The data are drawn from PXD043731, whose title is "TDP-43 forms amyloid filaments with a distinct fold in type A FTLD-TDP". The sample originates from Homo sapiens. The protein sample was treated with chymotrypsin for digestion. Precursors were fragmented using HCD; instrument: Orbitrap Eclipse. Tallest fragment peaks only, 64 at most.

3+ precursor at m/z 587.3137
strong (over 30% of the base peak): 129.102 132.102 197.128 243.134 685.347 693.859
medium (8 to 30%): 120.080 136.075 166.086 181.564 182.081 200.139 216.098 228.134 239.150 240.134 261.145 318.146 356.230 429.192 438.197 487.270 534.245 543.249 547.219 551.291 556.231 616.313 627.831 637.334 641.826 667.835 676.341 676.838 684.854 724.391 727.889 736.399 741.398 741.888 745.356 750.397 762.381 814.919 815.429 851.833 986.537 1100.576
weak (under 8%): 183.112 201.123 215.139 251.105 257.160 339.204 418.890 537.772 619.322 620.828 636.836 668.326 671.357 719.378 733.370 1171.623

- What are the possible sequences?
  KQVMEEKLNATNIEL (confident)

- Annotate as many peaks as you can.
  b2-H2O++ 120.080, y1 132.102, internal-QV-CO 200.139, internal-TN 216.098, internal-QV 228.134, b2-H2O 239.150, b2-NH3 240.134, y2-H2O 243.134, b2 257.160, y2 261.145, b3-NH3 339.204, b3 356.230, b4 487.270, b5 616.313, b11-H2O++ 627.831, b11++ 636.836, y11++ 637.334, b12-H2O++ 684.854, b12-NH3++ 685.347, b12++ 693.859, b13-H2O++ 741.398, b13-NH3++ 741.888, b6 745.356, b13++ 750.397, b14++ 814.919, b8 986.537, b9 1100.576, b10 1171.623